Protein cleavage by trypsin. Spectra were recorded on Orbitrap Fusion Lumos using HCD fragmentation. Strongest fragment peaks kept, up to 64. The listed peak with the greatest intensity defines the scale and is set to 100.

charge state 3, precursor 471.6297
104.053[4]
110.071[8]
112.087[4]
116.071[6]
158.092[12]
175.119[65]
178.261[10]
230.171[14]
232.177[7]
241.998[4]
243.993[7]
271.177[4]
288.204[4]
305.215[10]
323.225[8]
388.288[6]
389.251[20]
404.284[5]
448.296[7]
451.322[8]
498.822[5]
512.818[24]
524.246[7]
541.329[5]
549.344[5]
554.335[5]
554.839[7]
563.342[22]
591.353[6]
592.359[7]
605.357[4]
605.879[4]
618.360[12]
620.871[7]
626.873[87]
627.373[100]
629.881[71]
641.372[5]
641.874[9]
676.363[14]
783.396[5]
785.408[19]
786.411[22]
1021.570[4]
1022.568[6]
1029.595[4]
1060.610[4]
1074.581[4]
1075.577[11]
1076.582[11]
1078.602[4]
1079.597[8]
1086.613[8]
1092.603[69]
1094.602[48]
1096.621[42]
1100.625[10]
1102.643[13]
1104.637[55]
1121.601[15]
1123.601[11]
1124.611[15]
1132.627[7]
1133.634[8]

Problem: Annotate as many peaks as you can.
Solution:
| m/z | ion |
|---|---|
| 175.12 | y1 |
| 512.82 | b4^2 |
| 563.34 | b5^2 |
| 389.25 | y3 |
| 676.36 | y6 |
| 158.09 | y1-NH3 |
| 305.22 | cleaved tag |
| 448.30 | b3^2 |
| 554.84 | b5-H2O^2 13C |
| 554.34 | b5-H2O^2 |
| 112.09 | R-NH3 immonium |
| 288.20 | y2 |
| 271.18 | y2-NH3 |

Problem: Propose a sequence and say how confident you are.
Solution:
1. [TMTpro]-K[TMTpro]GTETLR: 99%

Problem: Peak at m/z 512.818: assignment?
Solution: The ion at m/z 512.818 is b4^2, corresponding to the first 4 residues (KGTE), charge 2+.

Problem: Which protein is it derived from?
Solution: Obscurin (Obscn, A2AAJ9), residues 3739 to 3745.

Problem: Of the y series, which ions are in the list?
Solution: y1, y2, y3 and y6.